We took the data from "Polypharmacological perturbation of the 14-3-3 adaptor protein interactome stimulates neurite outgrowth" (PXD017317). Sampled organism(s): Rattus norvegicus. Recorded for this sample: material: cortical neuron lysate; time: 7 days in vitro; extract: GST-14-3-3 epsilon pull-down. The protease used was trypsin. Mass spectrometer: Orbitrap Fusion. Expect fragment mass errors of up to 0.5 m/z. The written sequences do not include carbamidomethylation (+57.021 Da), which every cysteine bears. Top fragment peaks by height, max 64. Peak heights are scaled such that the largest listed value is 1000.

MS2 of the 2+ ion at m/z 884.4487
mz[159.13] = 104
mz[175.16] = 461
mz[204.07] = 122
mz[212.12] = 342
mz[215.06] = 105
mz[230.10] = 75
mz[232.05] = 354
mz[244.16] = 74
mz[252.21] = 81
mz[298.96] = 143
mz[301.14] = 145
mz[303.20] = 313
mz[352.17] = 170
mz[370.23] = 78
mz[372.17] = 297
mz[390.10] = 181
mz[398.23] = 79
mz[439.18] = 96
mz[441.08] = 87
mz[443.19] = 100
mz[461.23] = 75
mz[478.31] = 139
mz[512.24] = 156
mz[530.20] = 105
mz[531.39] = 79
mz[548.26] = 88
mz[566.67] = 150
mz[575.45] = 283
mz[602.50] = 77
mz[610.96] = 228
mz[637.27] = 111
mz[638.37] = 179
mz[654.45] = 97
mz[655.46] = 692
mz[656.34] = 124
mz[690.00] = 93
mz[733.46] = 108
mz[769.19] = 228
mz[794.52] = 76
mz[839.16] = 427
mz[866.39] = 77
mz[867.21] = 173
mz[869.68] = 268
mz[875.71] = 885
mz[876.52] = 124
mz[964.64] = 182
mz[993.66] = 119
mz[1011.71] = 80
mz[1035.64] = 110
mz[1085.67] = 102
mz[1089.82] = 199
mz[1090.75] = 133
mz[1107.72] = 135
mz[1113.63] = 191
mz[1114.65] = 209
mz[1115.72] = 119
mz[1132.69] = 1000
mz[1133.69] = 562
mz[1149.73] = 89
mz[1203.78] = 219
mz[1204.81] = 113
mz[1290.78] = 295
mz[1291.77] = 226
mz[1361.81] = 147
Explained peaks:
ion	m/z
y1	175.16
a2	204.07
b2	232.05
y2-H2O	244.16
b3	303.20
b4-H2O	372.17
b4	390.10
b5-H2O	443.19
b5	461.23
b6-H2O	530.20
b6	548.26
y12 2+	575.45
y13 2+	610.96
y7-NH3	638.37
y14 2+	654.45
y7	655.46
y7 isotope	656.34
y15 2+	690.00
y16 2+	733.46
y17 2+	769.19
y8-NH3	794.52
p-H2O 2+	875.71
y11-NH3	1035.64
b12	1113.63
y12-NH3	1132.69
y12-NH3 isotope	1133.69
y12	1149.73
y14-NH3	1290.78
y14-NH3 isotope	1291.77
y15-NH3	1361.81
Proposed sequence: ACASASAPAGLRPGPAASR
Certainty: good
Mods: only the fixed ones | Molecular formula: C72H122N26O24S | Calculated monoisotopic mass: 1766.8846 Da | Error: -1.0 ppm | Intensity explained: 61% | Protein: KIAA0930 homolog (Kiaa0930, A0ABK0L637) | Residues: 10-28 | Species: Rattus norvegicus | Neutral mass: 1766.883 Da